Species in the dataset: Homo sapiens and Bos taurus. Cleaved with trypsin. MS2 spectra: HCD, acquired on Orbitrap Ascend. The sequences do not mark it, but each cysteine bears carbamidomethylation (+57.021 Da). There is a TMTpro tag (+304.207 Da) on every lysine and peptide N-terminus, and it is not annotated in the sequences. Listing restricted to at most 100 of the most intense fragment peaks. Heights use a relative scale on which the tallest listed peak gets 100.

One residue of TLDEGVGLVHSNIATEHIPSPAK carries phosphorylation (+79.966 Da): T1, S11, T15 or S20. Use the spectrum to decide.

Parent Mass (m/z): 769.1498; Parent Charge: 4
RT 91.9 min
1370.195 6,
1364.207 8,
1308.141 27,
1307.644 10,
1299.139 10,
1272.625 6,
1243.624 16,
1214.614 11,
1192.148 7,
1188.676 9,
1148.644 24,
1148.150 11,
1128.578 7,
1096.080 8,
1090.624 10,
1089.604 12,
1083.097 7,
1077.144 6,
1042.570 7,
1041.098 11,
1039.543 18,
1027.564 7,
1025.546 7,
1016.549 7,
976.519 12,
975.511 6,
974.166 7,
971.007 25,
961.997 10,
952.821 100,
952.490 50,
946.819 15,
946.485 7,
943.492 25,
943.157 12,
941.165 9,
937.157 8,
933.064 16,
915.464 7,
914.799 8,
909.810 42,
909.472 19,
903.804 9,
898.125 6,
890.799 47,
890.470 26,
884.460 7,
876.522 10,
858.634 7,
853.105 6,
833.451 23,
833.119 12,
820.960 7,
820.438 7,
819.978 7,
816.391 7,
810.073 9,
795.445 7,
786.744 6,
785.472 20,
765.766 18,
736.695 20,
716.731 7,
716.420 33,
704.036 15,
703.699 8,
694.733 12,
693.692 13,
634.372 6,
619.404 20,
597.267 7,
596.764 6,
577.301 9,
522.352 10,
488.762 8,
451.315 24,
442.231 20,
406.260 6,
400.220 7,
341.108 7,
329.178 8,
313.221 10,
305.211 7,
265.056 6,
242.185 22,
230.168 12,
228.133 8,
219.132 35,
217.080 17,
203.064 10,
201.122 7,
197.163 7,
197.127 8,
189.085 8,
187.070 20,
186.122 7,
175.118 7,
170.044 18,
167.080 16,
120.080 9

The site is S20, and the peptide is written TLDEGVGLVHSNIATEHIPS[+79.9663]PAK. Fits S20, not T15: y5++ at 442.231, b16++ at 971.007 and b17++ at 1039.543. Supporting ion data: y5++ at 442.231, b16++ at 971.007 and b17++ at 1039.543. Fit: S20, not S11. Compatible with y5++ at 442.231, b16++ at 971.007 and b17++ at 1039.543: S20. Not compatible: T1.

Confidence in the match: 0.99
Marked peaks: 305.21 [whole tag]; 406.26 [b1]; 442.23 [y5++]; 451.32 [y1]; 522.35 [y2]; 619.40 [y3]; 634.37 [b3]; 785.47 [y5-H3PO4]; 820.44 [b5]; 962.00 [b16-H2O++]; 971.01 [b16++]; 976.52 [b7]; 1039.54 [b17++]; 1089.60 [b8]; 1096.08 [b18++]; 1188.68 [b9]